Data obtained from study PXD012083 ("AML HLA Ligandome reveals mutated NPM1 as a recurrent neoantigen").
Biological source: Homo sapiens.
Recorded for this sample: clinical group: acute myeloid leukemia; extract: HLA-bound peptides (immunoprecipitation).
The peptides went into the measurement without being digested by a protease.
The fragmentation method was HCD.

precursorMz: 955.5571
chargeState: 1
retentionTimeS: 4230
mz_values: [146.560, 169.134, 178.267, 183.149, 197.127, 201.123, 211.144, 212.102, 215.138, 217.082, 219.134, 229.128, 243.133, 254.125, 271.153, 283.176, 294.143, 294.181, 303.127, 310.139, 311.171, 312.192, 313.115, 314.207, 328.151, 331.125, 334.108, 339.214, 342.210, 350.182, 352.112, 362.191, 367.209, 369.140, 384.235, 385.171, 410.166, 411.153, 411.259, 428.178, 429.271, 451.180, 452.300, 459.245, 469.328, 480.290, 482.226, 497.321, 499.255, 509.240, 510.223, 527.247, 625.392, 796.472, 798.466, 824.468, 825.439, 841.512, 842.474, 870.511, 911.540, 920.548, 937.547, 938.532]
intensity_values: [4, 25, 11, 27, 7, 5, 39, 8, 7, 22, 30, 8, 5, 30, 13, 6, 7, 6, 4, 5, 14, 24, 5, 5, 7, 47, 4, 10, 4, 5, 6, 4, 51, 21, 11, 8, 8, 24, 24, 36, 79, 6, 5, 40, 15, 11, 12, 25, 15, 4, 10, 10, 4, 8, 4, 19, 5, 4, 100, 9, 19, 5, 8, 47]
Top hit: NRLIPTEL
ID confidence: 0.99
Could also be: -
Modifications: none | Precursor error: -0.0 ppm | Cleavages seen: 6 of 7 | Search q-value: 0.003 | Protein match: U3 small nucleolar ribonucleoprotein protein IMP4 (IMP4, Q96G21) | Species: Homo sapiens | Neutral mass: 954.550 Da
Marked peaks: y3 (362.191) | y4 (459.245) | y7 (841.512) | b2 (271.153) | b3 (384.235) | b4 (497.321) | b7 (824.468) | y2-H2O (243.133) | b4-NH3 (480.290) | a4 (469.328) | a7 (796.472) | precursor-H2O (937.547) | precursor-NH3 (938.532)